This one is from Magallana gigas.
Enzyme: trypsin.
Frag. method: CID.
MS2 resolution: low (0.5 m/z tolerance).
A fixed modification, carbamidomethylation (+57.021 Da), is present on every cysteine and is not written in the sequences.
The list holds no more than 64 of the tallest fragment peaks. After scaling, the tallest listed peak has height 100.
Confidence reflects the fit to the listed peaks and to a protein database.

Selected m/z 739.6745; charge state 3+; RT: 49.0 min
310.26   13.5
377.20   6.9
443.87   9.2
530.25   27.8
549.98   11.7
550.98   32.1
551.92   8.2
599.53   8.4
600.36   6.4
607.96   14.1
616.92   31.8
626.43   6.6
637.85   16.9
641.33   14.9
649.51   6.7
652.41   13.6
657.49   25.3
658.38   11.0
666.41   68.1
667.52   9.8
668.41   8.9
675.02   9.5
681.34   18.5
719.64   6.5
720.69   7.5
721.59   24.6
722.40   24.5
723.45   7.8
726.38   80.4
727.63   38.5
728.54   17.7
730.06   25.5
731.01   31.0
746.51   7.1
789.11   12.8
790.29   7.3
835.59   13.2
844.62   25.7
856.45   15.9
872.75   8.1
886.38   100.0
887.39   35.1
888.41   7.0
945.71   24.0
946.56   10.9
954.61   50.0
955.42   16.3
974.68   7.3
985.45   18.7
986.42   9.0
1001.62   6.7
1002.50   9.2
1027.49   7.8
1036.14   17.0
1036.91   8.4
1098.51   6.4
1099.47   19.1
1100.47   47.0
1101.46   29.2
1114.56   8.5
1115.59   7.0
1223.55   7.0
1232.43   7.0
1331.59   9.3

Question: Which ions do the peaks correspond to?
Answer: 310.26 is y2+, 443.87 is y7++, 530.25 is y4+, 607.96 is b10-H2O++, 616.92 is b10++, 637.85 is y10++, 641.33 is b5+, 657.49 is b11-H2O++, 666.41 is b11++, 681.34 is y11++, 726.38 is y6+, 746.51 is b12++, 789.11 is y13++, 835.59 is b14-H2O++, 844.62 is b14++, 856.45 is b7+, 872.75 is b15++, 886.38 is y7+, 887.39 is y7+ iso1, 954.61 is b16++, 974.68 is y16++, 985.45 is y8+, 986.42 is y8+ iso1, 1036.14 is b17++, 1114.56 is y9+, 1115.59 is y9+ iso1, 1232.43 is b10+, 1331.59 is b11+

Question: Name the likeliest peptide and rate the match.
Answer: IRNEQSQSCEVCPVGYYK
Confidence: very high, 99%

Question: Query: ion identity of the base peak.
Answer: m/z 886.38 = y7+; the last 7 residues (CPVGYYK), charge 1+.